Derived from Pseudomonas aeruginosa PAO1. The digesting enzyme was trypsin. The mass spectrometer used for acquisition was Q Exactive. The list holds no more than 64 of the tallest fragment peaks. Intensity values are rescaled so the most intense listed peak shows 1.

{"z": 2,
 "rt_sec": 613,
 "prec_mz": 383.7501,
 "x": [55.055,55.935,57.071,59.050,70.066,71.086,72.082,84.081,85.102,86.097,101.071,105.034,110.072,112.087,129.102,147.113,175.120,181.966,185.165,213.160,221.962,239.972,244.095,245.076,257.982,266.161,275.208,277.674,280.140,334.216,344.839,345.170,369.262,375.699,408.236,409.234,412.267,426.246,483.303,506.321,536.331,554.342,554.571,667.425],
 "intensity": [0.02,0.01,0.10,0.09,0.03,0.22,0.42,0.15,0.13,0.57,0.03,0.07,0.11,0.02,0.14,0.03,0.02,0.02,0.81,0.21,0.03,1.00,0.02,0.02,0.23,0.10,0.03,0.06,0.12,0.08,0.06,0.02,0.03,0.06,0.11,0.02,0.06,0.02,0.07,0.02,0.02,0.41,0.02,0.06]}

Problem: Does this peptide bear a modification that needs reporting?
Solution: No modifications to list.

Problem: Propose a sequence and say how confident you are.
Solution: {"VIAAHKK": "99%"}

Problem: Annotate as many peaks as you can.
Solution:
m/z 147.113: y1 +K
m/z 275.208: y2 +K
m/z 412.267: y3 +H
m/z 483.303: y4 +A
m/z 554.342: y5 +A
m/z 277.674: y5(2+)
m/z 667.425: y6 +I
m/z 334.216: y6(2+)
m/z 213.160: b2 +VI
m/z 129.102: y1-18
m/z 185.165: a2
m/z 266.161: int(HK)
m/z 280.140: int(AAH)
m/z 408.236: int(AAHK)
m/z 72.082: immonium V
m/z 84.081: immonium K-17
m/z 86.097: immonium L/I
m/z 110.072: immonium H

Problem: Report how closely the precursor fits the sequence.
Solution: The mass error is -0.6 ppm, as the calculated m/z is 383.7503.